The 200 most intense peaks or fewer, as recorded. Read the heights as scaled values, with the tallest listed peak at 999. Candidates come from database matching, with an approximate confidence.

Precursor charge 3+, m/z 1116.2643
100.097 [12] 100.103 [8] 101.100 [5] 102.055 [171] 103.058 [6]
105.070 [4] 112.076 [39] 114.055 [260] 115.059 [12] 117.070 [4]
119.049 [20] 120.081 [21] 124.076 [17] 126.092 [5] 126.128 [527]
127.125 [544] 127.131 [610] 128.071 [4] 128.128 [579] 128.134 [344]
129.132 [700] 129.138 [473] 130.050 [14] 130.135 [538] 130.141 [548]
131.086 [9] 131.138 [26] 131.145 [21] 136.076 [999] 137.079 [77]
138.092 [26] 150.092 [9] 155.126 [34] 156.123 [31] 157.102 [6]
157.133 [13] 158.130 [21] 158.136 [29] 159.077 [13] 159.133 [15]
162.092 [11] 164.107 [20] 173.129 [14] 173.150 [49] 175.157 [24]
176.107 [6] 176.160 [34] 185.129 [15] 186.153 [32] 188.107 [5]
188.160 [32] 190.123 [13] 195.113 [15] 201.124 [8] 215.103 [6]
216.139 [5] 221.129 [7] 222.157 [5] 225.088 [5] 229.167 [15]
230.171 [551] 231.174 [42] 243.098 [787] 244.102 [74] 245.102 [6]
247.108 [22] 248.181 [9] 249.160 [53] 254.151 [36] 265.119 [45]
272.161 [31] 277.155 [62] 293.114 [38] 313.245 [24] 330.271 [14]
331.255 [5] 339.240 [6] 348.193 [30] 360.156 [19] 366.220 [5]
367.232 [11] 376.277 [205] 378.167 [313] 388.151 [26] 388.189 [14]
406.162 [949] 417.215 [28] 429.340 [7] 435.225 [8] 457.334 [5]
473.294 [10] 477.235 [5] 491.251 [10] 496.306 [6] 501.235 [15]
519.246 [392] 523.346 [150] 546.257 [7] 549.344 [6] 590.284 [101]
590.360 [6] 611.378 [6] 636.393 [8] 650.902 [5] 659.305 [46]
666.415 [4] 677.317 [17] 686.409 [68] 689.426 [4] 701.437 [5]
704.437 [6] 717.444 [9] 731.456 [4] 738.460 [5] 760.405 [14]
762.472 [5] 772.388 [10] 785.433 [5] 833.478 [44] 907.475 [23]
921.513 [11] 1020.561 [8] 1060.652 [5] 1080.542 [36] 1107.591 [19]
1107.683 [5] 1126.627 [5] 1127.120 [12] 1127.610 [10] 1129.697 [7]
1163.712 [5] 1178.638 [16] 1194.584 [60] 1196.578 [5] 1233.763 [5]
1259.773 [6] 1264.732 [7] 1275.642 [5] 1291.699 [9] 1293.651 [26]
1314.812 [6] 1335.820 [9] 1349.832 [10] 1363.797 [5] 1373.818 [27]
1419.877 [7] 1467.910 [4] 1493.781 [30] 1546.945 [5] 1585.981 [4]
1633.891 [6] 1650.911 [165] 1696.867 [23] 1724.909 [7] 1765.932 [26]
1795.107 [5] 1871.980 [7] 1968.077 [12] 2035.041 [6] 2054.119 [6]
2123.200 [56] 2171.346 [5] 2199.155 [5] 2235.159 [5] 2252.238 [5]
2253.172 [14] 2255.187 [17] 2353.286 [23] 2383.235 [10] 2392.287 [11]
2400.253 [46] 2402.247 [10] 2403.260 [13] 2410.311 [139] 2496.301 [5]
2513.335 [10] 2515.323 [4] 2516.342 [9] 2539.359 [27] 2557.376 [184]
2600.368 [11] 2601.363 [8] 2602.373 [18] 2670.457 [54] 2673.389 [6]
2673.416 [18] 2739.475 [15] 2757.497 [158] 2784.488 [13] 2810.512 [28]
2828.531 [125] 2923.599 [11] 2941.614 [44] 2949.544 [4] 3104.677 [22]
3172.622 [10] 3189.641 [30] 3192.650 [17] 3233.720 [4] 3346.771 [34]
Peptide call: [Acetyl]-AEYLASIFGTEK[TMT6plex]DK[TMT6plex]VNC[Carbamidomethyl]SFYFK[TMT6plex] 99%
Modified residues: acetylation on the N-terminus, a TMT 6/10/11-plex tag on K12, a TMT 6/10/11-plex tag on K14, carbamidomethylation on C17 and a TMT 6/10/11-plex tag on K22 | Molecular formula: C147[13C]12H239N30[15N]3O43S | Matched intensity: 89%
Marked peaks: 102.055 -> Imm-E, 103.058 -> Imm-E 13C, 114.055 -> b1, 115.059 -> b1 13C, 120.081 -> Imm-F, 126.128 -> reporter ion, 127.125 -> reporter ion, 127.131 -> reporter ion, 128.128 -> reporter ion, 128.134 -> reporter ion, 129.132 -> reporter ion, 129.138 -> reporter ion, 130.135 -> reporter ion, 130.141 -> reporter ion, 131.138 -> reporter ion, 131.145 -> reporter ion, 136.076 -> Imm-Y, 137.079 -> Imm-Y 13C, 157.133 -> int. LA-CO, 159.077 -> int. AS, 173.129 -> int. SI-CO, 185.129 -> int. LA, 201.124 -> int. SI, 215.103 -> a2, 225.088 -> b2-H2O, 230.171 -> whole tag, 231.174 -> whole tag 13C, 243.098 -> b2, 244.102 -> b2 13C, 245.102 -> b2 13C2, 249.160 -> int. YL-CO, 254.151 -> int. LAS-H2O, 265.119 -> int. EY-CO, 272.161 -> int. LAS, 277.155 -> int. YL, 293.114 -> int. EY, 348.193 -> int. YLA, 376.277 -> y1, 378.167 -> a3, 388.151 -> b3-H2O, 406.162 -> b3, 429.340 -> int. K[TMT6plex]V-CO, 435.225 -> int. YLAS, 457.334 -> int. K[TMT6plex]V, 473.294 -> int. K[TMT6plex]D, 477.235 -> int. EYLA, 491.251 -> a4, 501.235 -> b4-H2O, 519.246 -> b4, 523.346 -> y2, 590.284 -> b5, 659.305 -> b6-H2O, 677.317 -> b6, 686.409 -> y3, 772.388 -> b7-H2O, 833.478 -> y4, 1080.542 -> y6, 1126.627 -> y12²⁺, 1127.120 -> y12²⁺ 13C, 1194.584 -> y7, 1275.642 -> y8-H2O, 1293.651 -> y8, 1633.891 -> y9-NH3, 1650.911 -> y9, 1696.867 -> b13, 1765.932 -> y10, 2054.119 -> b14, 2123.200 -> y11, 2252.238 -> y12, 2353.286 -> y13, 2392.287 -> y14-H2O, 2410.311 -> y14, 2496.301 -> b18-H2O, 2539.359 -> y15-H2O, 2557.376 -> y15, 2670.457 -> y16, 2739.475 -> y17-H2O, 2757.497 -> y17, 2810.512 -> y18-H2O, 2828.531 -> y18, 2923.599 -> y19-H2O, 2941.614 -> y19, 3104.677 -> y20, 3233.720 -> y21, 3346.771 -> precursor

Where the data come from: organism=Homo sapiens. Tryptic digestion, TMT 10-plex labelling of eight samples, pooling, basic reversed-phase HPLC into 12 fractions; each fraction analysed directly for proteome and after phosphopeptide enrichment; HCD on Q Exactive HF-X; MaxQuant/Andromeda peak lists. The sample: strain: iPSC line with NKX2-1 GFP and SFTPC tdTomato reporters; material: iPSC-derived alveolar epithelial type 2 cells; genotype: doxycycline-inducible KRAS G12D in AAVS1; extract: whole proteome; tmt mix: doxycycline vs vehicle. Proteolytic enzyme: trypsin. The measurements were made on Q Exactive HF-X. Fragments with a clear isotope pattern were recalculated as singly charged ions.